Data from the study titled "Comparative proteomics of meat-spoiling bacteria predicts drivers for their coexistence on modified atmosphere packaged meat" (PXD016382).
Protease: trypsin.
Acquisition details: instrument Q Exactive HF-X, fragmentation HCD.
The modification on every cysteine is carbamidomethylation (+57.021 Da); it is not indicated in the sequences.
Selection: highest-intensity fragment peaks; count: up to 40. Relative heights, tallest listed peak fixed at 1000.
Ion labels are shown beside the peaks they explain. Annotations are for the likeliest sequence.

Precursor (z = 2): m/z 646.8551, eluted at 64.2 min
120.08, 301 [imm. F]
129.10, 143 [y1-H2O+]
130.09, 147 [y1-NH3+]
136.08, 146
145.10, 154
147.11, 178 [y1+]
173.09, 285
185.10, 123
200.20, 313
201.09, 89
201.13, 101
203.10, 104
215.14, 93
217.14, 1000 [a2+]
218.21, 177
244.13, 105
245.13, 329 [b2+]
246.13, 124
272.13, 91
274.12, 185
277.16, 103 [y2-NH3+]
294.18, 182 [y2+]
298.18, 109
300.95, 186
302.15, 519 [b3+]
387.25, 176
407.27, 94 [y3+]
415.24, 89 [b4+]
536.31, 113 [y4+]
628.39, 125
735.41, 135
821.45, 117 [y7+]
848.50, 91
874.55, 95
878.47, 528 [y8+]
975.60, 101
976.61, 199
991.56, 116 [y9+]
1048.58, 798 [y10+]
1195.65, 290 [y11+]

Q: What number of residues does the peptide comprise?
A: 12 residues long.

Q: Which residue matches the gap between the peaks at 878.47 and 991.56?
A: For a gap of 113.09, the match is leucine or isoleucine (L/I), with residue mass 113.08.

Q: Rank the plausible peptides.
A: PFGLGGLDELFK
Confidence: confident, 99%

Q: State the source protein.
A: ATP-dependent Clp protease ATP-binding subunit (RAK27_07460, A0AAW9K242, Carnobacterium maltaromaticum), residues 56 to 67.

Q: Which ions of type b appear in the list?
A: b2, b3 and b4.

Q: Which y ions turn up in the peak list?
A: y1, y2, y3, y4, y7, y8, y9, y10 and y11.